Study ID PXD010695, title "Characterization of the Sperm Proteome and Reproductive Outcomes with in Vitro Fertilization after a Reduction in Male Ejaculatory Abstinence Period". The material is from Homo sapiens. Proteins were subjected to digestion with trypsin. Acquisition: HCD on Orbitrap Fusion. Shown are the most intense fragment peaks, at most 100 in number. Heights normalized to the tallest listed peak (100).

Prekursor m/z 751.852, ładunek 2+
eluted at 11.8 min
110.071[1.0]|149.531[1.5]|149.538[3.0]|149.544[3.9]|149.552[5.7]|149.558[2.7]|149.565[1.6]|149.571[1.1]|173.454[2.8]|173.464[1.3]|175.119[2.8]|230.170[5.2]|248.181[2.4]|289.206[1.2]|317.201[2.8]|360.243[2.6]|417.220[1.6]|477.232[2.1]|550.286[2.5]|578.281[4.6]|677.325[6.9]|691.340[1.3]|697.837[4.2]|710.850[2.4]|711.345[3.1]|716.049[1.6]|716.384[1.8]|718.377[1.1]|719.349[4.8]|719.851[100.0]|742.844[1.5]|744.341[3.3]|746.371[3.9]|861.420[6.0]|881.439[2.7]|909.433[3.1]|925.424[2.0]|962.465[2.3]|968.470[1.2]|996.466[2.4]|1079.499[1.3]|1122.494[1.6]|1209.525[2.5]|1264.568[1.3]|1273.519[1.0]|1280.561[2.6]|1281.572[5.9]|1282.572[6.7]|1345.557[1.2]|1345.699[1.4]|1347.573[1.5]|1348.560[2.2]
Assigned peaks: y1 (175.119) | y8 (925.424) | b1 (317.201) | b2 (477.232) | b3 (578.281) | b5 (746.371) | b6 (909.433) | b7 (996.466) | y8-CH4SO (861.420) | y9-CH4SO (962.465) | y10-CH4SO (1122.494) | b8-CH4SO (1079.499) | a1 (289.206) | a3 (550.286) | a5 (718.377) | a6 (881.439) | a7 (968.470) | prec-CH4SO²⁺ (719.851) | prec-H2O²⁺ (742.844) | intact tag (230.170)
Match: (tmt)-SC(cam)TPAYSM(ox)QGR (probable, 90%)
Elemental formula: C58[13C]4H100N17[15N]O21S2 | Monoisotopic mass: 1501.6856 Da | Explained intensity: 63% | Bonds covered: 7 of 10 | Organism: Homo sapiens | Observed mass: 1501.689 Da